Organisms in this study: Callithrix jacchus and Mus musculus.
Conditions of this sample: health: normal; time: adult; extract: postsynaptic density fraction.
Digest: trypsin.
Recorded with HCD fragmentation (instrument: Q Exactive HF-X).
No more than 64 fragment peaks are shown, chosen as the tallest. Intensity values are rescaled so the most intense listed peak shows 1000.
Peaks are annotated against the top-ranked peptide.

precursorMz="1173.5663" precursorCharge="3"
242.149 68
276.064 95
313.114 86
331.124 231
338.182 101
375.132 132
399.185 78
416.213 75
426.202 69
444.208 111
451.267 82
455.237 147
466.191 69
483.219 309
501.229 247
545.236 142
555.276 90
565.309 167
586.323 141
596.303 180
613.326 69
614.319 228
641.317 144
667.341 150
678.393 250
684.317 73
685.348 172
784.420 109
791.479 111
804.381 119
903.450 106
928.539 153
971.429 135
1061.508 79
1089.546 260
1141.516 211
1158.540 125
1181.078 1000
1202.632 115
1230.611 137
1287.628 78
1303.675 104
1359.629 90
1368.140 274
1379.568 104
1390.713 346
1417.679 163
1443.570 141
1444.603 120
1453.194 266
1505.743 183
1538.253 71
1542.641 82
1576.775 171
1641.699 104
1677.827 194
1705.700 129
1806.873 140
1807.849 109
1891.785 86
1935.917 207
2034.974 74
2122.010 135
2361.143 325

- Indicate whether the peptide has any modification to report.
  Yes, list carboxymethylation on C10 and carboxymethylation on C26.

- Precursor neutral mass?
  M = (m/z − 1.00728) × 3 = 3517.677 Da.

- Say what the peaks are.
  338.182 -> y2 +YR, 451.267 -> y3 +L, 565.309 -> y4 +N, 678.393 -> y5 +L, 791.479 -> y6 +I, 928.539 -> y7 +H, 1089.546 -> y8 +C(cm), 1202.632 -> y9 +L, 1303.675 -> y10 +T, 1390.713 -> y11 +S, 1505.743 -> y12 +D, 1576.775 -> y13 +A, 1677.827 -> y14 +T, 1806.873 -> y15 +E, 1935.917 -> y16 +E, 2034.974 -> y17 +V, 2122.010 -> y18 +S, 1061.508 -> y18++, 2361.143 -> y21 +PAA, 1181.078 -> y21++, 1230.611 -> y22++ +V, 1287.628 -> y23++ +N, 1368.140 -> y24++ +C(cm), 1417.679 -> y25++ +V, 1453.194 -> y26++ +A, 1538.253 -> y28++ +GI, 331.124 -> b4, 444.208 -> b5 +L, 501.229 -> b6 +G, 614.319 -> b7 +I, 685.348 -> b8 +A, 784.420 -> b9 +V, 1158.540 -> b12 +C(cm)NV, 1359.629 -> y24-NH3++, 313.114 -> b4-H2O, 426.202 -> b5-H2O, 483.219 -> b6-H2O, 596.303 -> b7-H2O, 667.341 -> b8-H2O, 1141.516 -> b12-NH3, 416.213 -> a5, 586.323 -> a7, 242.149 -> GIA internal, 276.064 -> C(cm)N internal, 375.132 -> VC(cm)N internal, 555.276 -> PAASVE internal

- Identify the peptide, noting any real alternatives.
  SAGDLGIAVC(cm)NVPAASVEETADSTLC(cm)HILNLYR, 0.99

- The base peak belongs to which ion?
  The m/z 1181.078 peak is y21++, meaning the last 21 residues (PAASVEETADSTLCHILNLYR), charge 2+.

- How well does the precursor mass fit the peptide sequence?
  The calculated value is m/z 1173.5641, and the resulting error is +1.9 ppm.